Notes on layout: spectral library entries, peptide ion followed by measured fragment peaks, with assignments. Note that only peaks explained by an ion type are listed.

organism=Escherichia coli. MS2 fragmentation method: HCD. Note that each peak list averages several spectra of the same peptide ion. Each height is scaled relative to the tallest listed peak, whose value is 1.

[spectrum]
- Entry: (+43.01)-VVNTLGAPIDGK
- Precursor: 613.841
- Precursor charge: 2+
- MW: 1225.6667
# Peak m/z	INTENSITY	Ion
86.10	1.00	immonium L/I
529.30	0.81	y(5)
657.36	0.74	y(7)
143.08	0.63	b(1)
115.09	0.54	a(1)
129.10	0.31	y(1)-H2O
319.16	0.29	y(3)
439.23	0.27	b(4)-H2O
770.44	0.27	y(8)
242.15	0.25	b(2)
204.13	0.24	y(2)
326.17	0.22	int PID
297.16	0.19	int VNT-H2O
147.11	0.19	y(1)
214.12	0.18	int VN
457.24	0.18	b(4)
871.49	0.18	y(9)
183.15	0.15	int PI-CO
216.10	0.15	int NT
315.17	0.14	int VNT
600.34	0.14	y(6)
985.53	0.14	y(10)
186.12	0.13	y(2)-H2O
211.14	0.13	int PI
197.13	0.12	int TL-H2O
511.29	0.12	y(5)-H2O
397.21	0.11	int APID
130.09	0.11	y(1)-NH3
427.24	0.11	y(9)-H2O(2+)
215.14	0.11	int TL
87.06	0.10	immonium N
415.22	0.09	y(4)-NH3
226.12	0.09	int GAP
187.14	0.08	int TL-CO
198.09	0.08	int NT-H2O
169.10	0.08	int AP
484.27	0.08	y(10)-H2O(2+)
Posterior probability: 0.99